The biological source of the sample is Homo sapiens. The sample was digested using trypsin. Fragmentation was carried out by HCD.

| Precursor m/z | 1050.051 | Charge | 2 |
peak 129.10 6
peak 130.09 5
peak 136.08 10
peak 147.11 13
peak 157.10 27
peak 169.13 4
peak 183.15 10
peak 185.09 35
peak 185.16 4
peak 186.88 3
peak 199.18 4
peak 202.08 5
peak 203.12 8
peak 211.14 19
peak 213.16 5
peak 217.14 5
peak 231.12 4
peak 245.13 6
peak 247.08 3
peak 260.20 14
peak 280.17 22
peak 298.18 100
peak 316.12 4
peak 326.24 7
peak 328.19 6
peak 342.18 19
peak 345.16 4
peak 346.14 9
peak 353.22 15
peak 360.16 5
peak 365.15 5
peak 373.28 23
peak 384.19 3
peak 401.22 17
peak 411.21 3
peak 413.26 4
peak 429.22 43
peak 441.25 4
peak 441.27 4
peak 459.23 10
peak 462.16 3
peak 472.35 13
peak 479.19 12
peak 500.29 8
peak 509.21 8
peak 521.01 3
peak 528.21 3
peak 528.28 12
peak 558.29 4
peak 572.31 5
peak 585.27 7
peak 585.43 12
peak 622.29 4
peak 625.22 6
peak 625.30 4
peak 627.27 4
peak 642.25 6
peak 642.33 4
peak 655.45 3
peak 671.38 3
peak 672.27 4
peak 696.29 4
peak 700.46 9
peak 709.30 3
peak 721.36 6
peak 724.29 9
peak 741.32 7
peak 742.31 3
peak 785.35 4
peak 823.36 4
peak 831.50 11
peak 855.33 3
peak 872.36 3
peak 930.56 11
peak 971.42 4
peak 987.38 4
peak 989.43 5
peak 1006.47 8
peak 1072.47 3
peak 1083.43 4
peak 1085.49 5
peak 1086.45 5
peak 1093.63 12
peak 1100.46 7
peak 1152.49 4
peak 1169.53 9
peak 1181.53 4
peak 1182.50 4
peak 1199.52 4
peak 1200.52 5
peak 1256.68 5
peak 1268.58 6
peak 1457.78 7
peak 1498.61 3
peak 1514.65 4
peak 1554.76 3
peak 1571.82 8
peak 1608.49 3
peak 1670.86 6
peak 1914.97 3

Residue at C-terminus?
That is lysine (K).

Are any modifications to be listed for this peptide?
Modifications to report: none.

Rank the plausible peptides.
SPLMVNSNYYVMDLVLIK, very strong, 99%

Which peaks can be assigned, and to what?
{"b3": 298.18, "b4": 429.22, "b2": 185.09, "a2": 157.10, "y3": 373.28, "b3-H2O": 280.17, "int(PL)": 211.14, "int(PLM)": 342.18, "a4": 401.22, "y2": 260.20, "y1": 147.11, "y4": 472.35, "b5": 528.28, "int(NSNY)": 479.19, "y5": 585.43, "y9": 1093.63, "y8": 930.56, "y7": 831.50, "int(PL-CO)": 183.15, "imm(Y)": 136.08, "int(VMDL)": 459.23, "b10": 1169.53, "int(VMD)": 346.14, "y6": 700.46, "y13": 1571.82, "a5": 500.29, "int(YVMD)": 509.21, "b9": 1006.47, "int(MV-CO)": 203.12, "y12": 1457.78, "int(LVL)": 326.24, "int(LM)": 245.13, "int(DLV)": 328.19, "y1-H2O": 129.10, "b11": 1268.58, "int(NS)": 202.08, "int(MDL)": 360.16, "int(LV)": 213.16, "y10": 1256.68, "y1-NH3": 130.09, "b9-NH3": 989.43, "int(SNY)": 365.15, "int(LM-CO)": 217.14, "b6-NH3": 625.30, "b6": 642.33, "int(MV)": 231.12, "b13": 1514.65, "int(DLVL)": 441.27, "b10-NH3": 1152.49, "int(PLMV)": 441.25, "int(NSN)": 316.12, "int(MVN)": 345.16, "int(LV-CO)": 185.16, "b4-H2O": 411.21, "int(MD)": 247.08, "int(SNYY)": 528.21}

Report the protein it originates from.
Carnitine O-palmitoyltransferase 1, muscle isoform (CPT1B, Q92523), residues 248 to 265.

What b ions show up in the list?
b2, b3, b4, b5, b6, b9, b10, b11 and b13.

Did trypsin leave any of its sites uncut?
No, none.